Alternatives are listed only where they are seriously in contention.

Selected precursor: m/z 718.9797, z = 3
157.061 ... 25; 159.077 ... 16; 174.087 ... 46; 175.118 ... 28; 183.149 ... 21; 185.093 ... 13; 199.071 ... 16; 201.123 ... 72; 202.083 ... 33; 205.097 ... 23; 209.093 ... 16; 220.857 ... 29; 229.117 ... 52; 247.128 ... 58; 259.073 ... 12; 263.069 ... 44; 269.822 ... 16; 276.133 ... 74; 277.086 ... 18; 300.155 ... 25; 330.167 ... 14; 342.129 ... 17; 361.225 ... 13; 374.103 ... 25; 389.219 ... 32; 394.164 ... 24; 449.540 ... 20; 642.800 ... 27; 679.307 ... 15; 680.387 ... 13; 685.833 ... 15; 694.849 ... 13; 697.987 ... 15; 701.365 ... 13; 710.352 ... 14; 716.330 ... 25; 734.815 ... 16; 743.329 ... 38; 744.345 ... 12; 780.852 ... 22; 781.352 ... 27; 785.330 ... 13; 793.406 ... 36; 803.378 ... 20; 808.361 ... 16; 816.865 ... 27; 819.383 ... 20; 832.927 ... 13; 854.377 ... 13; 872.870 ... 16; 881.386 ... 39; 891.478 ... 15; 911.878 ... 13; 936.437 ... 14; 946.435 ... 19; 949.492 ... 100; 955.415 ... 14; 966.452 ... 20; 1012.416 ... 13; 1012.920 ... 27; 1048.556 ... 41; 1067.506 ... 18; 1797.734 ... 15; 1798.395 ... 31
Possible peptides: {"NSPEDKRAGGEESQFEM(ox)DI": 0.90}
Modifications: oxidation on M17
Formula: C87H135N25O37S
Theoretical neutral mass: 2153.9171 Da
Precursor mass error: +0.1 ppm
Share of listed intensity explained: 27%
Cleavages seen: 7 of 18
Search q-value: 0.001
Species: Homo sapiens
Precursor neutral mass: 2153.917 Da
What each peak is:
m/z 174.087: a2
m/z 202.083: b2
m/z 229.117: y2-H2O
m/z 247.128: y2
m/z 330.167: y3-CH4SO
m/z 342.129: int(PED)
m/z 394.164: y3
m/z 679.307: b13++
m/z 734.815: b14-NH3++
m/z 743.329: b14++
m/z 816.865: b15++
m/z 872.870: b16-NH3++
m/z 881.386: b16++
m/z 1012.416: b18++
m/z 1012.920: b18++ 13C

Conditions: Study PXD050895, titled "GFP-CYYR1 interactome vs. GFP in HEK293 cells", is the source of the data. Sample organism: Homo sapiens. The peptides result from digestion with trypsin. Data were collected with HCD fragmentation on Q Exactive HF-X.